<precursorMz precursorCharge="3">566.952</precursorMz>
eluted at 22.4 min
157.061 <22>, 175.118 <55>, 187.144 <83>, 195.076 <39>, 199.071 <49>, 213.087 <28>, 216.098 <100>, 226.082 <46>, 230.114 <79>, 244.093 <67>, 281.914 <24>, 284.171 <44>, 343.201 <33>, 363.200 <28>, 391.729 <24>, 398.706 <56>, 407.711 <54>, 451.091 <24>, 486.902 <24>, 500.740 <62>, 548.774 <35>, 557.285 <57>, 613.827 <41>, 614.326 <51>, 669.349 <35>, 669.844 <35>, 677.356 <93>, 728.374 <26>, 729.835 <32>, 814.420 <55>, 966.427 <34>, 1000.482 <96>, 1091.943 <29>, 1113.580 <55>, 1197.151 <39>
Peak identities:
ion	m/z
y1 +R	175.118
y3 +ST	363.200
y6 +TNV	677.356
y7 +H	814.420
y7++	407.711
y9 +GE	1000.482
y9++	500.740
y10 +L	1113.580
y10++	557.285
y11++ +L	613.827
y13++ +TQ	728.374
b2 +NE	244.093
y7-H2O++	398.706
y10-NH3++	548.774
y12-NH3++	669.349
b2-H2O	226.082
a2	216.098
TQ internal	230.114
y11++ iso1	614.326
Peptide: NETQLLGEHTNVSTR
Conf.: 0.99
Mods: none
Bonds covered: 8 of 14
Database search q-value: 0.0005
Observed mass: 1697.834 Da
Order taken from the database: N1-E2, T3-Q4, G7-E8, T10-V12, S13-T14

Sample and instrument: The protease here was trypsin. Method used for fragmentation: HCD.